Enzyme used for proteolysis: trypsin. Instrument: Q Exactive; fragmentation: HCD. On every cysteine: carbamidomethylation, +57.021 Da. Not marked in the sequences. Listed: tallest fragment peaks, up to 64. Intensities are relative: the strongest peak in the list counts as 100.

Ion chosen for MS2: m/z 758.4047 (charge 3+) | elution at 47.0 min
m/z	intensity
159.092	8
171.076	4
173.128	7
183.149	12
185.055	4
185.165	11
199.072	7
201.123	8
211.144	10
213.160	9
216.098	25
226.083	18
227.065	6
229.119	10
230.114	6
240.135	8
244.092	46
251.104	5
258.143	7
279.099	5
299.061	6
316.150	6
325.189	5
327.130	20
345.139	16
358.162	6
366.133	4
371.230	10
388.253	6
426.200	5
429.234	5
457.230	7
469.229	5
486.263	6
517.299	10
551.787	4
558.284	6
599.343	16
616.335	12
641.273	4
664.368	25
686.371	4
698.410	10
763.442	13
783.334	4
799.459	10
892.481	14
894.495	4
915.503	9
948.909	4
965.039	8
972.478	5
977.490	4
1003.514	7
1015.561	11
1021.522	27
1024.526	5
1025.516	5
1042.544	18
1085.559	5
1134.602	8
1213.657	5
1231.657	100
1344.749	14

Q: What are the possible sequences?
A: {"NETVDLEKIPIEEVFEQLK": 0.99}

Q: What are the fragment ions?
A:
- y10, 1231.657
- b2, 244.092
- y8, 1021.522
- a2, 216.098
- y5, 664.368
- b3-H2O, 327.130
- b9, 1042.544
- b2-H2O, 226.083
- b3, 345.139
- y7, 892.481
- y11, 1344.749
- y6, 763.442
- int. IP-CO, 183.149
- y10++, 616.335
- y17++, 1015.561
- y4, 517.299
- y3-NH3, 371.230
- int. DL, 229.119
- int. IP, 211.144
- y15++, 915.503
- int. TV, 201.123
- y9, 1134.602
- y16++, 965.039
- int. TV-CO, 173.128
- int. VDLE, 457.230
- y8-H2O, 1003.514
- int. DLE, 358.162
- int. TVD, 316.150
- y3, 388.253
- b2-NH3, 227.065
- b4-H2O, 426.200
- b9-H2O, 1024.526
- b9-NH3, 1025.516
- int. PIEE, 469.229
- int. TVDL, 429.234
- y10-H2O, 1213.657

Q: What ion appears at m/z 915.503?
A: For m/z 915.503, the assignment is y15++: the last 15 residues (DLEKIPIEEVFEQLK), charge 2+.

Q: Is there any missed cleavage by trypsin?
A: The peptide has 1, after K8.

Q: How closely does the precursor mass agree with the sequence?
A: Theoretical m/z 758.4019; mass error +3.7 ppm.

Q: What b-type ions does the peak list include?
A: b2, b3 and b9.